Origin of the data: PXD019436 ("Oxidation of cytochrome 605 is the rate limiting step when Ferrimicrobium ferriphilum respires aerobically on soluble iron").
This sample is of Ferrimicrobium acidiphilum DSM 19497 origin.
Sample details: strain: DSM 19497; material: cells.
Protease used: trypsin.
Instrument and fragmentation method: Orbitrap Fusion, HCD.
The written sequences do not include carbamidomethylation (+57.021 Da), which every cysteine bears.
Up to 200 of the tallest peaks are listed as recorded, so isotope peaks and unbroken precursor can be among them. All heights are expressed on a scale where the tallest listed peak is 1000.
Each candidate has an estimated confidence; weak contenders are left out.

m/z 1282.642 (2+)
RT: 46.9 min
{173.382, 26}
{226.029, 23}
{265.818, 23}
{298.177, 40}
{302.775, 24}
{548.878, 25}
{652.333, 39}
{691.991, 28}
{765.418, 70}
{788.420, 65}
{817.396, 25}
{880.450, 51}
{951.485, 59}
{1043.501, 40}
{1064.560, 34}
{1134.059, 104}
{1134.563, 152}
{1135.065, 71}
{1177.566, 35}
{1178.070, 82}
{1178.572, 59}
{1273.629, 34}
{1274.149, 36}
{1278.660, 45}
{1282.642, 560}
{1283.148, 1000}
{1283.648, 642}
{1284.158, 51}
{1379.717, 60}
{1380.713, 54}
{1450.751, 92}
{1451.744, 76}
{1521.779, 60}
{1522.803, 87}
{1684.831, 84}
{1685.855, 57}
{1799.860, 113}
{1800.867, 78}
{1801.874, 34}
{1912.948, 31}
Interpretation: PLSPEQIDYAATDVLYLEELER (high)
Mods: none
Elemental formula: C115H178N26O40
Calculated monoisotopic mass: 2563.2694 Da
Share of listed intensity explained: 93%
Bonds covered: 12 of 21
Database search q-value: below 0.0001
Protein match: Ribonuclease D (rnd, A0A0D8FRB8)
Residues: 181-202
Species: Ferrimicrobium acidiphilum
Observed mass: 2563.269 Da
Order not shown by the fragments: P1-L2, P4-Q6, D13-V14, L17-R22
Fragment matches: 788.420 y6 | 951.485 y7 | 1064.560 y8 | 1278.660 y10 | 1379.717 y11 | 1450.751 y12 | 1521.779 y13 | 1684.831 y14 | 1799.860 y15 | 1912.948 y16 | 1134.059 y19++ | 1177.566 y20++ | 298.177 b3 | 652.333 b6 | 765.418 b7 | 880.450 b8 | 1043.501 b9 | 1273.629 p-H2O++ | 1274.149 p-NH3++ | 1282.642 p++ | 1134.563 y19++ isotope | 1135.065 y19++ 2nd isotope | 1178.070 y20++ isotope | 1178.572 y20++ 2nd isotope | 1283.148 p++ isotope | 1283.648 p++ 2nd isotope | 1284.158 p++ 3rd isotope | 1380.713 y11 isotope | 1451.744 y12 isotope | 1800.867 y15 isotope | 1801.874 y15 2nd isotope